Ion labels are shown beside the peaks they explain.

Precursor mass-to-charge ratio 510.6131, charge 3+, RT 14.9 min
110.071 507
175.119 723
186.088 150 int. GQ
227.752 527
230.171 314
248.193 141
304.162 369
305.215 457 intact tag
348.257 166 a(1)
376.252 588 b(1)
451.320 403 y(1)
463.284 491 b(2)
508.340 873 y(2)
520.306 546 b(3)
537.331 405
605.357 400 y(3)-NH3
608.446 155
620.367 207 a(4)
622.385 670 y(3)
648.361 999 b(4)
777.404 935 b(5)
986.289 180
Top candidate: [TMTpro]-ASGQEMNGK[TMTpro], 99%
Modified residues: a TMTpro tag on the N-terminus and a TMTpro tag on K9
Monoisotopic mass: 1528.8165 Da
Backbone bonds with an ion: 8 of 8
Protein: Tubulin polymerization-promoting protein family member 3 (TPPP3, Q9BW30)
Neutral mass: 1528.817 Da
Residues the ladder does not order: none

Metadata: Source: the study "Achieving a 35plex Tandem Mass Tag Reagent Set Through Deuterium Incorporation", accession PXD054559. The sample comes from Homo sapiens. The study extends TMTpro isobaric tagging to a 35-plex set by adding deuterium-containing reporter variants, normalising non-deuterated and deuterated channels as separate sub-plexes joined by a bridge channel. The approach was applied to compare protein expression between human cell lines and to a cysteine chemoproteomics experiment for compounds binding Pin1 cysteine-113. The sample: material: cells. Protein cleavage by trypsin. The spectra were recorded with HCD fragmentation.